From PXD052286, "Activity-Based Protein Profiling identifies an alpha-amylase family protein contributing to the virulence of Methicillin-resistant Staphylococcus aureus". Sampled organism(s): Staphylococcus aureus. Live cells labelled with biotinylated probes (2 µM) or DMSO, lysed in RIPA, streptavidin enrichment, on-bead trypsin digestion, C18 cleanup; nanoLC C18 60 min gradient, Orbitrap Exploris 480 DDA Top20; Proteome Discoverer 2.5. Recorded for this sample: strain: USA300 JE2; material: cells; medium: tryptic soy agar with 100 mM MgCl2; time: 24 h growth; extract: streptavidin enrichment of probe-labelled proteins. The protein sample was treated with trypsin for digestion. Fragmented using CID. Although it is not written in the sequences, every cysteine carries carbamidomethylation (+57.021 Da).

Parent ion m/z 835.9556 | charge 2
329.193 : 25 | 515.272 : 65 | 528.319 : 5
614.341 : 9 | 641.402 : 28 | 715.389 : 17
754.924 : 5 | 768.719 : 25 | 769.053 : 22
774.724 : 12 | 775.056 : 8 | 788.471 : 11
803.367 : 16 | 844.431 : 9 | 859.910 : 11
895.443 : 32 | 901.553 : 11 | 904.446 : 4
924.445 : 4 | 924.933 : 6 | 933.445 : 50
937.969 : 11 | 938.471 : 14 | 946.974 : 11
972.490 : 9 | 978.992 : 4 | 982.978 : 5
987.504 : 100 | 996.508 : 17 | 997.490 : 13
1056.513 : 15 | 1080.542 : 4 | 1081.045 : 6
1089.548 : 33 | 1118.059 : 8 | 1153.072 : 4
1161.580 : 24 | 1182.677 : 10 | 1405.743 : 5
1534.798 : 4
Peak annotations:
  1182.677 y9
Top hit: YPDIYQEILYLLK
Confidence: low
Neutral mass: 1669.897 Da